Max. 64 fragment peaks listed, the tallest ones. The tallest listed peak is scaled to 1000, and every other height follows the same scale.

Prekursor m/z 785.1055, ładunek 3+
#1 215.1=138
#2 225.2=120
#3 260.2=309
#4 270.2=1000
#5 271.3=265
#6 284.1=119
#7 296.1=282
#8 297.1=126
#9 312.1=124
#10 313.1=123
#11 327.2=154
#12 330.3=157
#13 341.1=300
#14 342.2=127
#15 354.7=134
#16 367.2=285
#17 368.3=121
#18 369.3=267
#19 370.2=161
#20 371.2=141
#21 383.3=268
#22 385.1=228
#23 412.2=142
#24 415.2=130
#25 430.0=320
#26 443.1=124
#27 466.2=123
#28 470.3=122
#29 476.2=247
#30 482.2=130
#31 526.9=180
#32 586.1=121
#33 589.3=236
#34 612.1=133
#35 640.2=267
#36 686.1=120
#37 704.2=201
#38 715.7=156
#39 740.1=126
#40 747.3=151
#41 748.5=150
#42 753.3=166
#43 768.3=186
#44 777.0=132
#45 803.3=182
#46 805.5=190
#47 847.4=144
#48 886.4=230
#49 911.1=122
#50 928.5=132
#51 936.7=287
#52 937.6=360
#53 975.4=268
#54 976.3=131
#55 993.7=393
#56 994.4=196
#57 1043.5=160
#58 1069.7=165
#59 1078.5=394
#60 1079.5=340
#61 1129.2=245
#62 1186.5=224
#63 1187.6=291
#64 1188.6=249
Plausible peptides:
1. VVAVLTGNGLKDPNTAVDISEIK - high
Mods: none | Precursor mass error: +2.0 ppm | Share of listed intensity explained: 38% | Bonds covered: 15 of 22 | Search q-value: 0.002 | Organism: Bacillus subtilis | Order taken from the database: N8-L10, P13-N14, T15-A16, S20-E21, I22-K23
Annotation: 270.2 is b3 | 1078.5 is y21^2 | 260.2 is y2 | 341.1 is a4 | 936.7 is y18^2 | 975.4 is y9 | 369.3 is b4 | 640.2 is b7 | 476.2 is y4 | 589.3 is y5 | 886.4 is y17^2 | 1186.5 is y11 | 704.2 is y6 | 803.3 is y7 | 526.9 is b11^2 | 715.7 is y13^2 | 976.3 is y9+i | 482.2 is b5

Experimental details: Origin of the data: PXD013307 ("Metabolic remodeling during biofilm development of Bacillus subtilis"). The biological source of the sample is Bacillus subtilis subsp. subtilis NCIB 3610 = ATCC 6051 = DSM 10. Recorded for this sample: strain: NCIB 3610; material: pellicle biofilm cells; time: 28 h. Proteins were digested with trypsin. These are HCD spectra. Fragment tolerance: 0.5 m/z.